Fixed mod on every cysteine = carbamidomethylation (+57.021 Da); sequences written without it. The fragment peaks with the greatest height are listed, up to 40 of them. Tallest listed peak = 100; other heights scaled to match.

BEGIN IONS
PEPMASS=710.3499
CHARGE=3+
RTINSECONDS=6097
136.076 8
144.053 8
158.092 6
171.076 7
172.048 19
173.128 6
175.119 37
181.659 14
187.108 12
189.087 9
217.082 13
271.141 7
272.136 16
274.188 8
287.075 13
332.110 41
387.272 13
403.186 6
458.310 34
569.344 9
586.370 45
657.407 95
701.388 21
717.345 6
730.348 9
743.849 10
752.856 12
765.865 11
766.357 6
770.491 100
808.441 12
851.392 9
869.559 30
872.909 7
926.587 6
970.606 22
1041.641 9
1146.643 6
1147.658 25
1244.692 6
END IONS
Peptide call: VAAEEHVDVAVEDYGLAWR
Estimated confidence: 60%
Also possible: something else 40%
Marked peaks:
immonium Y: 136.076
y1-NH3: 158.092
y1: 175.119
b8: 851.392

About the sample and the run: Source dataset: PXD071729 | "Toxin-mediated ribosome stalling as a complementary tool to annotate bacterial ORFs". The sample material stems from Mycobacterium tuberculosis H37Rv. Peptides were produced with trypsin as the protease. Run on Orbitrap Eclipse.